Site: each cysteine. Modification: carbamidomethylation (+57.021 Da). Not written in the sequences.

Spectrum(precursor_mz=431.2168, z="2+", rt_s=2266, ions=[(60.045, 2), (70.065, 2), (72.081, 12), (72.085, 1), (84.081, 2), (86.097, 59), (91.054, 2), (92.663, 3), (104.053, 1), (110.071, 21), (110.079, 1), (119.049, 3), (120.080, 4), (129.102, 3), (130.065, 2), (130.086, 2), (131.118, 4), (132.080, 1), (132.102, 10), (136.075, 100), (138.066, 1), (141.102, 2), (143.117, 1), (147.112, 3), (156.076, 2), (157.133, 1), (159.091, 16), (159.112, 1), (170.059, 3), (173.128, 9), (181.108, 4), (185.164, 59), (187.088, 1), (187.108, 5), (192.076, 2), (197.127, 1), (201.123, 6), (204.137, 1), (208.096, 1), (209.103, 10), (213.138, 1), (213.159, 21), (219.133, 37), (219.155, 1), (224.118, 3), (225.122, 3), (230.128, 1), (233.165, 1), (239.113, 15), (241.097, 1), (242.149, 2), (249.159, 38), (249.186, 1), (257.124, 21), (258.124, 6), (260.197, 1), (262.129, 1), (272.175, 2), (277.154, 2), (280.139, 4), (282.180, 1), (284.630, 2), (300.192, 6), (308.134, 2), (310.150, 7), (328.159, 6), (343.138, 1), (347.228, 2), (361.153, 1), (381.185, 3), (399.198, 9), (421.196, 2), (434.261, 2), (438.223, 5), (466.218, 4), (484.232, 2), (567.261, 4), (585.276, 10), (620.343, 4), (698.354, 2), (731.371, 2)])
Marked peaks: 257.124 y2; 328.159 y3; 399.198 y4; 585.276 y5; 698.354 y6; 277.154 b2; 239.113 y2-H2O; 310.150 y3-H2O; 381.185 y4-H2O; 567.261 y5-H2O; 249.159 a2; 181.108 internal-AH-CO; 209.103 internal-AH; 230.128 internal-WA-CO; 258.124 internal-WA; 280.139 internal-AAH; 466.218 internal-WAAH; 86.097 Imm-L/I; 110.071 Imm-H; 136.075 Imm-Y; 159.091 Imm-W
Best hit: YLWAAHT
Posterior probability: 0.98
Chemical formula: C42H56N10O10 | Theoretical neutral mass: 860.4181 Da | Error: +1.1 ppm | Bond coverage: 5 of 6 | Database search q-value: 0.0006 | Protein match: Protein LEG1 homolog (LEG1, Q6P5S2) | Residues: 206-212 | Specificity: one end was not made by the enzyme | Order not shown by the fragments: H6-T7

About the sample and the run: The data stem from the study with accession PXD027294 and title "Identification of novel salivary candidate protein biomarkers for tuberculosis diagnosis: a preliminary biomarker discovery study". Material from Homo sapiens was analysed. Salivary proteins methanol/chloroform precipitated, FASP trypsin digestion, C18 desalting; nanoLC C18 (60 min 6-40% acetonitrile gradient) on Q Exactive Orbitrap, top-10 data-dependent acquisition, positive mode. Recorded for this sample: material: saliva. For digestion, trypsin was used. Note that the data were acquired on Q Exactive with HCD fragmentation.